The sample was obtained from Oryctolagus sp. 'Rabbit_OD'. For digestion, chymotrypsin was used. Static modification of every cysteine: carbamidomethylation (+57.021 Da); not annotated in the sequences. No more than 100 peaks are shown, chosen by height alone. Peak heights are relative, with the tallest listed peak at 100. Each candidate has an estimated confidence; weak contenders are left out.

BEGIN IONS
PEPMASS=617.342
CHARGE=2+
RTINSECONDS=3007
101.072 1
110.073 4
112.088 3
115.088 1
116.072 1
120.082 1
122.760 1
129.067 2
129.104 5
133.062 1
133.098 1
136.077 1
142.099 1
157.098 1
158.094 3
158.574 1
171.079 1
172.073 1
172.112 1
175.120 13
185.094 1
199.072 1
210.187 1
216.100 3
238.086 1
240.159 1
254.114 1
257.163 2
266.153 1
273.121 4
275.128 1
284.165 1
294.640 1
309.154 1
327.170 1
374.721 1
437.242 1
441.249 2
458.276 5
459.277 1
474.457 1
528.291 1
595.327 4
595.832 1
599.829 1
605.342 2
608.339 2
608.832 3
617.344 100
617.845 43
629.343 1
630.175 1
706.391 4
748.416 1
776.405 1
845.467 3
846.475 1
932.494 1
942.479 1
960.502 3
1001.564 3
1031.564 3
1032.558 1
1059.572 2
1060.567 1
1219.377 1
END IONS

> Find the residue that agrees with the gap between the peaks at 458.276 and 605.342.
The gap amounts to 147.066; the matching residue is phenylalanine (F) at residue mass 147.068.

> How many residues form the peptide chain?
Its length is 11 residues.

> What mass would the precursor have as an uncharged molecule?
Mass (neutral) 1232.669 Da, computed as (m/z − 1.00728) × 2.

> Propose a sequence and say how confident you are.
1) TNGVRTFPSVR - 99%

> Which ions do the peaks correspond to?
112.09 is R-NH3 immonium | 120.08 is F immonium | 129.10 is int(GV-CO) | 157.10 is int(GV) | 158.09 is y1-NH3 | 172.07 is int(NG) | 175.12 is y1 | 185.09 is int(PS) | 199.07 is b2-NH3 | 216.10 is b2 | 257.16 is y2-NH3 | 266.15 is int(PSV-H2O) | 273.12 is b3 | 284.17 is int(PSV) | 437.24 is b8²⁺ | 441.25 is y4-NH3 | 458.28 is y4 | 459.28 is y4 iso1 | 528.29 is b5 | 605.34 is y5 | 608.34 is p-H2O²⁺ | 608.83 is p-NH3²⁺ | 617.34 is p²⁺ | 617.85 is p²⁺ iso1 | 629.34 is b6 | 706.39 is y6 | 748.42 is a7 | 776.41 is b7 | 845.47 is y7-NH3 | 846.48 is y7-NH3 iso1 | 942.48 is b9-H2O | 960.50 is b9 | 1001.56 is y9-NH3 | 1059.57 is b10 | 1060.57 is b10 iso1

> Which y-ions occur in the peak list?
y1, y4, y5 and y6.